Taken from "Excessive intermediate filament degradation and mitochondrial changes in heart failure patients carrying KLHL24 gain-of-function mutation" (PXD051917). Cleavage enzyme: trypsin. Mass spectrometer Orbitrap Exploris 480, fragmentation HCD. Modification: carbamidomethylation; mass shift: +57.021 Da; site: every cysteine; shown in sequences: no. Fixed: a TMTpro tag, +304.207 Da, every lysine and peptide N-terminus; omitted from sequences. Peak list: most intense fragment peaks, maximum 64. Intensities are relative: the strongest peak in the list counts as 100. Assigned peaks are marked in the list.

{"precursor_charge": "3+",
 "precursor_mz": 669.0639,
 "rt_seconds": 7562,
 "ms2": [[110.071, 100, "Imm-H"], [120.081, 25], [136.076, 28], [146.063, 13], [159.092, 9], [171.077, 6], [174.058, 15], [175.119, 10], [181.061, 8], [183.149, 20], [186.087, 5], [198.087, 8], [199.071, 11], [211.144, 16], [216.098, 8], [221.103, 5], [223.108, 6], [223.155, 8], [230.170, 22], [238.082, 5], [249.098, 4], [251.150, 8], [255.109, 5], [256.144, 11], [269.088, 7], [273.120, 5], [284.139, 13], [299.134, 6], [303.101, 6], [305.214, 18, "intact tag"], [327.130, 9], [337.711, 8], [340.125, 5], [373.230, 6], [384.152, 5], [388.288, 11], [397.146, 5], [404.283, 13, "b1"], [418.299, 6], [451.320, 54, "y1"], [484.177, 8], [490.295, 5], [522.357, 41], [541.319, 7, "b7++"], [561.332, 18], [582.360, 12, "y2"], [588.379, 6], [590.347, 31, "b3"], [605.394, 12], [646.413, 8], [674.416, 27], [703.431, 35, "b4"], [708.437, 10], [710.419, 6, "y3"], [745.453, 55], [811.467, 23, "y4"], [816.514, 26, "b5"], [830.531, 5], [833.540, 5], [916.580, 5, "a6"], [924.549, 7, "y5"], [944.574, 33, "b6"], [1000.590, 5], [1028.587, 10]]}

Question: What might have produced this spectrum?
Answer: VADLLQHITQMK (0.99)